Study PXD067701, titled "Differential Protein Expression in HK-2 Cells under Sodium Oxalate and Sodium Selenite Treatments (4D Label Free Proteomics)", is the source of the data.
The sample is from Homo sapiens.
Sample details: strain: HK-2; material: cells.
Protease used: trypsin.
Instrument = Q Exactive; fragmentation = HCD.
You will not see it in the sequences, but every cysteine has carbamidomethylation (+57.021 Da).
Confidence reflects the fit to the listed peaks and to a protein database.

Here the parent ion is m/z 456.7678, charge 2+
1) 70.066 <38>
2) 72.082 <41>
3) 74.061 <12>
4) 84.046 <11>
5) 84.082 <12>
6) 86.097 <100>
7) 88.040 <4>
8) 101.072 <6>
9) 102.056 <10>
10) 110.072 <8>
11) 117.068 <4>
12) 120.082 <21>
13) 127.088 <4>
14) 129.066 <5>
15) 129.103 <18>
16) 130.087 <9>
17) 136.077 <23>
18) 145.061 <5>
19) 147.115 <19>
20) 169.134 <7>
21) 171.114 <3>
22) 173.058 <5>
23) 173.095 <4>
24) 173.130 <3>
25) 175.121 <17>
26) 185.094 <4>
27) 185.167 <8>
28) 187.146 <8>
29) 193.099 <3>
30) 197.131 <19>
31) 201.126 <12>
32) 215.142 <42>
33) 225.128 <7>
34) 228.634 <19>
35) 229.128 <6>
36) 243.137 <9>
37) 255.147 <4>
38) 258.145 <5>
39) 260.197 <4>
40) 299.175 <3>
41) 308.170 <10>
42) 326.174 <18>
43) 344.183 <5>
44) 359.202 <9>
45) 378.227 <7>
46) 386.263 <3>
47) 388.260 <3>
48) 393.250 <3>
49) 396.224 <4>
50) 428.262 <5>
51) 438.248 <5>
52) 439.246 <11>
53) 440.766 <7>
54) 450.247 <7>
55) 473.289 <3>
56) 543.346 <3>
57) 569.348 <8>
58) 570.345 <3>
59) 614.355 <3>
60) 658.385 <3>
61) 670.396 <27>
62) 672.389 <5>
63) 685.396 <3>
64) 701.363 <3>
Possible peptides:
- EITLPPSR (98%)
Share of listed intensity explained: 47%
Bond coverage: 4 of 7
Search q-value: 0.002
Protein: Cell surface glycoprotein MUC18 (MCAM, P43121)
Species: Homo sapiens
Specificity: one end was not made by the enzyme
Peak annotations:
- 70.07: imm. P
- 74.06: imm. T
- 84.05: imm. E-H2O
- 86.10: imm. L/I
- 102.06: a1
- 175.12: y1
- 185.09: internal PS
- 215.14: a2
- 225.13: b2-H2O
- 228.63: y4(2+)
- 243.14: b2
- 326.17: b3-H2O
- 344.18: b3
- 438.25: y4-H2O
- 569.35: y5
- 670.40: y6